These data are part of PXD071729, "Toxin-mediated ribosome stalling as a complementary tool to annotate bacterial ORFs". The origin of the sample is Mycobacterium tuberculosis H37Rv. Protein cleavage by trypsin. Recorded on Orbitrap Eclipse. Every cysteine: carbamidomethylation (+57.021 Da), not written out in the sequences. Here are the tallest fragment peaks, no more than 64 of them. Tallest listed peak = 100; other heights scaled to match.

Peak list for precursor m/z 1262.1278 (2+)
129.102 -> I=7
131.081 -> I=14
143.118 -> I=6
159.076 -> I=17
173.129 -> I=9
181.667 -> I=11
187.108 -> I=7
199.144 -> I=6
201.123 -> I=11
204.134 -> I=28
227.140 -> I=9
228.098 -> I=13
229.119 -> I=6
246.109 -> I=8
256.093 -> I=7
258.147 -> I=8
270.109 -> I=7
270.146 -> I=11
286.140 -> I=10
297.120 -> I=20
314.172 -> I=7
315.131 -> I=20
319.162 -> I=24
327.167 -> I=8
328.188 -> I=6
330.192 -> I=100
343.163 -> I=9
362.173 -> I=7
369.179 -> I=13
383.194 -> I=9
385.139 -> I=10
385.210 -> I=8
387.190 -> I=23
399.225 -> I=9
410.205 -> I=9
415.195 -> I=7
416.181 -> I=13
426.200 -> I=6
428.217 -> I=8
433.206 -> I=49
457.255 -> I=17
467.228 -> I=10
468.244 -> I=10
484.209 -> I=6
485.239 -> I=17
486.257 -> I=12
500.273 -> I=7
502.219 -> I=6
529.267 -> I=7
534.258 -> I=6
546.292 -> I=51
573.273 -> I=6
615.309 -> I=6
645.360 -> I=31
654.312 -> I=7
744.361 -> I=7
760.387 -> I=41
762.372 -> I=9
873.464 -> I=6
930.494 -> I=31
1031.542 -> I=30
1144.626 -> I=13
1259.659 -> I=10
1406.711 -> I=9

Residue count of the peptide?
A total of 25 residues.

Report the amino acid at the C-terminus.
K, lysine.

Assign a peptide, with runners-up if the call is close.
SASSLGLDGTEVFDITGIDVLNDGK - 0.99

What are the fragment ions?
- y2, 204.134
- y3, 319.162
- y4, 433.206
- y5, 546.292
- y6, 645.360
- y7, 760.387
- y8, 873.464
- y9, 930.494
- y10, 1031.542
- y11, 1144.626
- y12, 1259.659
- y13, 1406.711
- b2, 159.076
- b3, 246.109
- y1-H2O, 129.102
- y2-NH3, 187.108
- y4-H2O, 415.195
- y4-NH3, 416.181
- y5-NH3, 529.267
- b3-H2O, 228.098
- b4-H2O, 315.131
- b5-H2O, 428.217
- b6-H2O, 485.239
- a2, 131.081
- internal SL-CO, 173.129
- internal SL, 201.123
- internal LD, 229.119
- internal SLG, 258.147
- internal GLD, 286.140
- internal IDV, 328.188
- internal LND, 343.163
- internal VFD, 362.173
- internal GIDV, 385.210
- internal LDGT, 387.190
- internal LGLD, 399.225

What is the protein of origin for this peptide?
Aconitate hydratase A (acn, O53166), residues 868 to 892.

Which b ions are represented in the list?
b2 and b3.